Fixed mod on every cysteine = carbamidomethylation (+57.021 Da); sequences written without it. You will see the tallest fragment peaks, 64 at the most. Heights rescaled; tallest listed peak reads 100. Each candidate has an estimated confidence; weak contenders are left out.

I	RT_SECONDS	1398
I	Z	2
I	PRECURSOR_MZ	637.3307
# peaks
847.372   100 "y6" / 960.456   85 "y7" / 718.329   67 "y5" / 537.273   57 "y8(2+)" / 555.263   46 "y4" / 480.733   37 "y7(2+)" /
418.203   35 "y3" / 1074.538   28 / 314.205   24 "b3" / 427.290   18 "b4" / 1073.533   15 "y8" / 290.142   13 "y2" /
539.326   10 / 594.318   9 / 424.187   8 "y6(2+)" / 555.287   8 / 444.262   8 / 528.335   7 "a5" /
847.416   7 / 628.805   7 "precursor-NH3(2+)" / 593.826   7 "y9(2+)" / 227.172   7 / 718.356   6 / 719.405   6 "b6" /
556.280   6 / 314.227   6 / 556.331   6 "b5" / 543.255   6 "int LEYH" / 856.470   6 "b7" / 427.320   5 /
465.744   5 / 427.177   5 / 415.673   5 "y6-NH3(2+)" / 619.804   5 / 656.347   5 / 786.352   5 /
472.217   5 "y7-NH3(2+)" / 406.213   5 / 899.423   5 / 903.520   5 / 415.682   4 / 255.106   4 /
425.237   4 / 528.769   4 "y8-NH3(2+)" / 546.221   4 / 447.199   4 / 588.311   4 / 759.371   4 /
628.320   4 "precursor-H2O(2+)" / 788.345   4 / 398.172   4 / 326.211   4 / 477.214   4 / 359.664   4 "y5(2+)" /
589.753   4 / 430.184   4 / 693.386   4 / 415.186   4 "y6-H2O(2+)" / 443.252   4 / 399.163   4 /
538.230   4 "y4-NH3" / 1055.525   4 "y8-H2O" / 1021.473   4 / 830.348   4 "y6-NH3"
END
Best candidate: SIILEYHQDR - 99%
Mods: none
Elemental formula: C56H88N16O18
Precursor error: +0.5 ppm
Intensity explained: 74%
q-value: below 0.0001
Source protein: Mucin-5AC (MUC5AC, P98088)
Measured neutral mass: 1272.647 Da
Stretches of unproven order: D9-R10

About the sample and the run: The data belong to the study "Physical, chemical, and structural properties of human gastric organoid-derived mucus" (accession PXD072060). Species in the dataset: Homo sapiens and Sus scrofa domesticus. For digestion, trypsin was used. The instrument used was Bruker Daltonics timsTOF series.